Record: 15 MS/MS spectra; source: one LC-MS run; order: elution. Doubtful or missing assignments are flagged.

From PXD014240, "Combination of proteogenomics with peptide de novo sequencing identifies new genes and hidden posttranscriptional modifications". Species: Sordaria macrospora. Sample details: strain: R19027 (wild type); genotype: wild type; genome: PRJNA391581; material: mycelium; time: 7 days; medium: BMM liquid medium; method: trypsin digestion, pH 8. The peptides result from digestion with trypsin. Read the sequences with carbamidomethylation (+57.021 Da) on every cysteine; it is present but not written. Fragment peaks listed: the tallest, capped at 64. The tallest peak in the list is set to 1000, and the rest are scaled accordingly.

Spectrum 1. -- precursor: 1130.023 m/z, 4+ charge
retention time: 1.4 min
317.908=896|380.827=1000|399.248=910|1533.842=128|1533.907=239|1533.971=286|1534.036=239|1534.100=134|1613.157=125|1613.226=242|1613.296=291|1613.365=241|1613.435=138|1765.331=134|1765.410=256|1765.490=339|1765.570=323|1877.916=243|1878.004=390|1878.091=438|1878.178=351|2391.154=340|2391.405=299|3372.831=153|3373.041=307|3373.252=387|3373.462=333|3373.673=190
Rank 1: unknown

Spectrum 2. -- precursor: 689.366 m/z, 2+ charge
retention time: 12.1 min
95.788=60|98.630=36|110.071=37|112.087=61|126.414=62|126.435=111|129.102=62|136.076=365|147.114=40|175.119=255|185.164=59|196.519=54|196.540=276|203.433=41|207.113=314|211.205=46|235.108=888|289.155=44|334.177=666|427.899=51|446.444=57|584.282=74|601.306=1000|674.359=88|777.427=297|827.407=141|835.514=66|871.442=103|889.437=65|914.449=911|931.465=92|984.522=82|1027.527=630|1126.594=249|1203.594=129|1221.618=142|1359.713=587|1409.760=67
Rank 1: no confident match

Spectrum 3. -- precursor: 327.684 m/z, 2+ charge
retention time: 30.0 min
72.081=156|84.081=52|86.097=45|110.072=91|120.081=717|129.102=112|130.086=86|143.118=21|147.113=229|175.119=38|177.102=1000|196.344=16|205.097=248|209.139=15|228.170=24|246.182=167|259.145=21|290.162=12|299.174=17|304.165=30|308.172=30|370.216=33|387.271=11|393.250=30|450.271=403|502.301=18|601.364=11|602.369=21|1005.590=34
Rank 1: unknown

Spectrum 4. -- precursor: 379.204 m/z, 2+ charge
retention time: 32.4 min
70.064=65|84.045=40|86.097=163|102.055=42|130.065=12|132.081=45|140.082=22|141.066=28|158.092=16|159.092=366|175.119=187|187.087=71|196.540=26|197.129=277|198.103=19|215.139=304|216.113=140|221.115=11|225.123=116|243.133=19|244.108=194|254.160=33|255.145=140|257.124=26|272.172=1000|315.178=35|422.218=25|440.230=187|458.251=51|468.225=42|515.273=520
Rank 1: unknown

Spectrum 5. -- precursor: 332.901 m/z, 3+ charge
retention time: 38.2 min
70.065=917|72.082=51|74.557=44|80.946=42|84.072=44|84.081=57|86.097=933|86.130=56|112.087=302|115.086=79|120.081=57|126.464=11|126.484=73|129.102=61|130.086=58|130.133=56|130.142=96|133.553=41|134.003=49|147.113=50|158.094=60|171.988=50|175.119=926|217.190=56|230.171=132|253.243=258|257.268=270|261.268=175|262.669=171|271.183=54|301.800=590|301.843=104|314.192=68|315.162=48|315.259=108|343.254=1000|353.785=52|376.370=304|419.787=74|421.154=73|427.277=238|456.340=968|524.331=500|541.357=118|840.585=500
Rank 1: none found

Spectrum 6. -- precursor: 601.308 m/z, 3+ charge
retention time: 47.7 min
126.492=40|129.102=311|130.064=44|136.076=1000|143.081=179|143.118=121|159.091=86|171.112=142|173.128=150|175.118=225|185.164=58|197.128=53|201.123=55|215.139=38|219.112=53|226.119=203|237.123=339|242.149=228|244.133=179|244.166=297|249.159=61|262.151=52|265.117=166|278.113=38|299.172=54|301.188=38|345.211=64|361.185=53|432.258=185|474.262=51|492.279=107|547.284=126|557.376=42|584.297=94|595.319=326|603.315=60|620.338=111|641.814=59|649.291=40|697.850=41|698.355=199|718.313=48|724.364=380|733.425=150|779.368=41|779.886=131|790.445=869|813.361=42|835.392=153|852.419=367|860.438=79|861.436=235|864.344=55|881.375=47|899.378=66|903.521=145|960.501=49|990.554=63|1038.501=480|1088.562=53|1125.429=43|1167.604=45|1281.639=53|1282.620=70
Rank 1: no peptide assigned

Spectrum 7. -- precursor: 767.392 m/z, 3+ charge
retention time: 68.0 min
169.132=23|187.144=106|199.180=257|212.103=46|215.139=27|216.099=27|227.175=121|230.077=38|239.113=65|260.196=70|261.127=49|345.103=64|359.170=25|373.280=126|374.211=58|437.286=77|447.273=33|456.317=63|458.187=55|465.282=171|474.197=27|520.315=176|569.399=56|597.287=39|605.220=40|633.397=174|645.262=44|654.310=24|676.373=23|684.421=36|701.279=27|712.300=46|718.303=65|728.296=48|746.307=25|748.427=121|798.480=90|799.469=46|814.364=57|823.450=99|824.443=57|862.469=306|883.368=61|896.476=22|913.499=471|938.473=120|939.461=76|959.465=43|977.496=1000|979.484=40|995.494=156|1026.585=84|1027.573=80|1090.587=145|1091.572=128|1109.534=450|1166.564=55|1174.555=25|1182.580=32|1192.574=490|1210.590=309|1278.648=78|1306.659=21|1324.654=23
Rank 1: none found
A peptide near this m/z would explain some peaks: IITHPNFNGNTLDNDIM[Oxidation]LIK (3+, m/z 767.06): b2 227.175, y2 260.196, y3 373.280, b4 465.282, y4 520.315, y5 633.397, b6 676.373, y6 748.427, b7 823.450, y7 862.469, y8 977.496, y9 1090.587

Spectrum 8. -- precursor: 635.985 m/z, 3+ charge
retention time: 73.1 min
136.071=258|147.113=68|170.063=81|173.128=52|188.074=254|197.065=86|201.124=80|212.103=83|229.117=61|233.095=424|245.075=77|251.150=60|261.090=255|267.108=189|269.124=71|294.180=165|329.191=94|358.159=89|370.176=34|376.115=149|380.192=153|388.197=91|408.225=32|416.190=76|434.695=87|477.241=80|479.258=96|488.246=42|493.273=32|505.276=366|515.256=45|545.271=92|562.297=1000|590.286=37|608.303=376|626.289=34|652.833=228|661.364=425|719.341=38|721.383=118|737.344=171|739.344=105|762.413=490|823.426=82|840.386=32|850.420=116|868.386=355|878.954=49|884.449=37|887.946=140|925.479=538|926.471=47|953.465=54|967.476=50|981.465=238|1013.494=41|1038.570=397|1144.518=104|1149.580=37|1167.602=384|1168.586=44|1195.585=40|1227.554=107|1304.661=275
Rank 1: unassigned

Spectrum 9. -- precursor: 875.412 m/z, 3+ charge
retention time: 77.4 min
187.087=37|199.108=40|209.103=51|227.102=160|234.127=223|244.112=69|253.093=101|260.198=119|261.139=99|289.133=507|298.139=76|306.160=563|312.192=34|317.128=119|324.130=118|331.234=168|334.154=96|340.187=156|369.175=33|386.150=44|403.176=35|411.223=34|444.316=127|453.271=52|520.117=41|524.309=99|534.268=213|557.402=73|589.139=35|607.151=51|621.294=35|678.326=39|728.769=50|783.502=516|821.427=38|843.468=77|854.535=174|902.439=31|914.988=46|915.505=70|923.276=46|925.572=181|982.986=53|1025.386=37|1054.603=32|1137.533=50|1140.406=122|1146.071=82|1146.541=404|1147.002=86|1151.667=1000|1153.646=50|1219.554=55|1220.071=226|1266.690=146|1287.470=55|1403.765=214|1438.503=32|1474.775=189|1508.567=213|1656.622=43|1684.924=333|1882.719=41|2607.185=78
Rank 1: none found

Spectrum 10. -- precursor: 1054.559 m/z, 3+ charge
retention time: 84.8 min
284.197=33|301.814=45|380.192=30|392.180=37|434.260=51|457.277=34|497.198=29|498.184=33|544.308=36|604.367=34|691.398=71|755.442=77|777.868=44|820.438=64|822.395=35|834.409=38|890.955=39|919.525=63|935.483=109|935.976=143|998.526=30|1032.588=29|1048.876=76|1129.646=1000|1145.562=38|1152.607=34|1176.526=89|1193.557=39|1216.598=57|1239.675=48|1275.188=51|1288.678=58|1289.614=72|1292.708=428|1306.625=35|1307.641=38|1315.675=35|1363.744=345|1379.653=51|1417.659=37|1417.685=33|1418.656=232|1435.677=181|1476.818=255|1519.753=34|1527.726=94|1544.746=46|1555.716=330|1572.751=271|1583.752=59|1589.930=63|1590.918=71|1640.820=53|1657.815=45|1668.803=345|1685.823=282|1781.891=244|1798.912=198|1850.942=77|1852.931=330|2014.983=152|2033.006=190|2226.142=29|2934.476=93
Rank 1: unidentified

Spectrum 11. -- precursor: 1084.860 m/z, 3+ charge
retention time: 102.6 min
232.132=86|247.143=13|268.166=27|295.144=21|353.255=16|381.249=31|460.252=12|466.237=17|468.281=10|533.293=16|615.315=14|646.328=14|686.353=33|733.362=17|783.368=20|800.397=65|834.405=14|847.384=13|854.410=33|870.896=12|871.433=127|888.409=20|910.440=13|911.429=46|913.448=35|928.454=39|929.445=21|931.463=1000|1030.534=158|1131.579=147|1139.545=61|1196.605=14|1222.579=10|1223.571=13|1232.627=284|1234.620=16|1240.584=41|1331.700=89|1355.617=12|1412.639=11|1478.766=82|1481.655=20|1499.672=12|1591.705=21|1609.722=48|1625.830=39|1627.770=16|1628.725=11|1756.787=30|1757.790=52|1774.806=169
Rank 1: unknown

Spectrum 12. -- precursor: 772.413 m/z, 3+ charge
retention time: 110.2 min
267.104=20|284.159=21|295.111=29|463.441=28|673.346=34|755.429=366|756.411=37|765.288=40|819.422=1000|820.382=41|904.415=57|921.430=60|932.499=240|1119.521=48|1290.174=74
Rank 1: none found

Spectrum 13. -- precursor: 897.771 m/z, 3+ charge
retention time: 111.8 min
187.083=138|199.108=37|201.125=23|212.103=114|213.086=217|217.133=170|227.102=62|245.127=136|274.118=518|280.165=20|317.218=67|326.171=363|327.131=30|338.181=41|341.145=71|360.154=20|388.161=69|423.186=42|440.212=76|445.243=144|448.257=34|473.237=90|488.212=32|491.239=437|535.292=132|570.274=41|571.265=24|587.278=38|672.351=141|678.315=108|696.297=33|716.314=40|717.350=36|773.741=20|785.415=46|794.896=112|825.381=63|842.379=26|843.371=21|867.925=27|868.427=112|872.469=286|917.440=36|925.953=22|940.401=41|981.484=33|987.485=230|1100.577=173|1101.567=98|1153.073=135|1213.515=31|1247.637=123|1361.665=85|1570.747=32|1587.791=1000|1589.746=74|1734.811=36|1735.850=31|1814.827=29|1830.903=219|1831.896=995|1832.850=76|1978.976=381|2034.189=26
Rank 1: no peptide assigned

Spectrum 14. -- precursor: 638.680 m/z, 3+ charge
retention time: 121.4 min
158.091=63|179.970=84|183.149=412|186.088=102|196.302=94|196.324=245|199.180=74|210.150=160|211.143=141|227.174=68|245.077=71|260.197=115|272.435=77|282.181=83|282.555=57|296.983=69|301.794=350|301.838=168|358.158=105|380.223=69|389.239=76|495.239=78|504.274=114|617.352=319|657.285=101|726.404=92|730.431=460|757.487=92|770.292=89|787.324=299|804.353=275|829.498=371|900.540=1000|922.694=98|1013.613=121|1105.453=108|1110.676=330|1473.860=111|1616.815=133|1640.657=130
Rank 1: no confident match

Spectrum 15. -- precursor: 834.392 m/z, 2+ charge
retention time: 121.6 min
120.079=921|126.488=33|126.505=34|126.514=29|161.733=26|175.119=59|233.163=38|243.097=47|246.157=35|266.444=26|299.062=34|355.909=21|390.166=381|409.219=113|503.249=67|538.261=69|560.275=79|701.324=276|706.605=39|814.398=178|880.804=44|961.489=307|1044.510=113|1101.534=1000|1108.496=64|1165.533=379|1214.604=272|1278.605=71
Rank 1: no reliable match